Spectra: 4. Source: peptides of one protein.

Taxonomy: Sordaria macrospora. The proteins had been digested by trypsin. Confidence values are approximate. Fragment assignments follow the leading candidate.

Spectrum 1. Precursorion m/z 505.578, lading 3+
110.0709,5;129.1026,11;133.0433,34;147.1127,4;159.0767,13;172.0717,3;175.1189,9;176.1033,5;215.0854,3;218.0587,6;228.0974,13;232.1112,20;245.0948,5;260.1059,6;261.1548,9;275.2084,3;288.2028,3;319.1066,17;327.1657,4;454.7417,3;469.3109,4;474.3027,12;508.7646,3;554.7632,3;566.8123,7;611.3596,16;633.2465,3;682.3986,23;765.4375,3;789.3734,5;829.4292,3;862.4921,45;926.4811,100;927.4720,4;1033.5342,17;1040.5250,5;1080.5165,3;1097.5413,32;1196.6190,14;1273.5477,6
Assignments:
175.1189,y1 +R
288.2028,y2 +L
474.3027,y4 +SV
611.3596,y5 +H
682.3986,y6 +A
829.4292,y7 +M(ox)
926.4811,y8 +P
1040.5250,y9 +N
1097.5413,y10 +G
1196.6190,y11 +V
159.0767,b2 +TG
319.1066,b3 +C(cam)
765.4375,y7-CH4SO
862.4921,y8-CH4SO
454.7417,y8-H2O++
1080.5165,y10-NH3
172.0717,int. GN
218.0587,int. GC(cam)
232.1112,int. C(cam)V-CO
245.0948,int. PM(ox)
260.1059,int. C(cam)V
110.0709,Imm-H
133.0433,Imm-C(cam)
Best candidate: TGC(cam)VGNPM(ox)AHSVLR 0.99

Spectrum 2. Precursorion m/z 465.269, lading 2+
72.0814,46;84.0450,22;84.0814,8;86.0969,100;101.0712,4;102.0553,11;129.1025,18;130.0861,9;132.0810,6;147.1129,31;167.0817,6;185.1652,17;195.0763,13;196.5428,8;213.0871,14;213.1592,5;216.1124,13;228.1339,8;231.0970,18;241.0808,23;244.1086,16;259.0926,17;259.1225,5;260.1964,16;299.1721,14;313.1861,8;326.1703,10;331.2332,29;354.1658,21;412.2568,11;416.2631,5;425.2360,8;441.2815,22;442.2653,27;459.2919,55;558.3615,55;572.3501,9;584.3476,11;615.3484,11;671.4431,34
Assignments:
147.1129,y1 +K
260.1964,y2 +L
331.2332,y3 +A
459.2919,y4 +Q
558.3615,y5 +V
671.4431,y6 +L
259.0926,b2 +EE
129.1025,y1-H2O
130.0861,y1-NH3
441.2815,y4-H2O
442.2653,y4-NH3
241.0808,b2-H2O
354.1658,b3-H2O
102.0553,a1
231.0970,a2
185.1652,int. LV-CO
213.1592,int. LV
228.1339,int. VQ
299.1721,int. VQA
313.1861,int. QAL
412.2568,int. LVQA
72.0814,Imm-V
84.0450,Imm-E-H2O
84.0814,Imm-K-NH3
86.0969,Imm-L/I
101.0712,Imm-Q
Best candidate: EELVQALK 0.99

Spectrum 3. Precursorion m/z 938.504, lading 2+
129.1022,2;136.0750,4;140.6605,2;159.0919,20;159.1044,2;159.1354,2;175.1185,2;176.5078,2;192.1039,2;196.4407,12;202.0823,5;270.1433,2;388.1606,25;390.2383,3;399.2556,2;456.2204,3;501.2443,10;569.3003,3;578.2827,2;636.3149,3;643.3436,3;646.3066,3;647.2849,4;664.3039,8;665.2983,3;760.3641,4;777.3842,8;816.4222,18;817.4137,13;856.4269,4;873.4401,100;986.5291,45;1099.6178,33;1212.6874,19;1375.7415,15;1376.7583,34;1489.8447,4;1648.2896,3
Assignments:
175.1185,y1 +R
816.4222,y7
873.4401,y8 +G
986.5291,y9 +L
1099.6178,y10 +I
1212.6874,y11 +I
1375.7415,y12 +Y
202.0823,b2 +SN
388.1606,b3 +W
501.2443,b4 +I
664.3039,b5 +Y
777.3842,b6 +I
856.4269,y8-NH3
646.3066,b5-H2O
647.2849,b5-NH3
760.3641,b6-NH3
636.3149,a5
390.2383,int. IYI
136.0750,Imm-Y
159.0919,Imm-W
Best candidate: SNWIYIILGPESQLSR 0.99

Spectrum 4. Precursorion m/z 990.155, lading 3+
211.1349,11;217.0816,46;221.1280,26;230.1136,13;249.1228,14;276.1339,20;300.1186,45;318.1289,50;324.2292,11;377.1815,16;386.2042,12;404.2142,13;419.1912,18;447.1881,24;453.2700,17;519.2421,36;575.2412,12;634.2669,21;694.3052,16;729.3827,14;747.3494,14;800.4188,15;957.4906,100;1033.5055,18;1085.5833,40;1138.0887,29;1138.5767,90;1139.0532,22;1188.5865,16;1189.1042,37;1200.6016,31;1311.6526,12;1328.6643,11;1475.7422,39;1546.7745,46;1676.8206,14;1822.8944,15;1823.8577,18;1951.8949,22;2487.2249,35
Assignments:
404.2142,y3 +EQK
519.2421,y4 +D
634.2669,y5 +D
747.3494,y6 +L
957.4906,y8 +PL
1085.5833,y9 +K
1200.6016,y10 +D
1328.6643,y11 +Q
1475.7422,y12 +F
1546.7745,y13 +A
1822.8944,y15 +FE
1138.0887,y19++
1188.5865,y20++ +T
217.0816,b2 +TD
318.1289,b3 +T
694.3052,b6 +FQT
386.2042,y3-H2O
1311.6526,y11-NH3
2487.2249,y21-NH3
300.1186,b3-H2O
447.1881,b4-H2O
575.2412,b5-H2O
221.1280,int. TF-CO
230.1136,int. QT
249.1228,int. TF
276.1339,int. FQ
324.2292,int. PIL
377.1815,int. TFQ
453.2700,int. PILE
729.3827,int. PILEFE
Best candidate: TDTFQTPILEFEAFQDKPLLDDEQK 0.99

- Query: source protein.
  CMP/dCMP-type deaminase domain-containing protein (SMACR_02420, A0A8S8ZJE8).

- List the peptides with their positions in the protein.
  SNWIYIILGPESQLSR (114-129), EELVQALK (130-137), TGCVGNPMAHSVLR (253-266), TDTFQTPILEFEAFQDKPLLDDEQK (283-307).

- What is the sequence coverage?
  Coverage: 63 of 415 residues, 15%.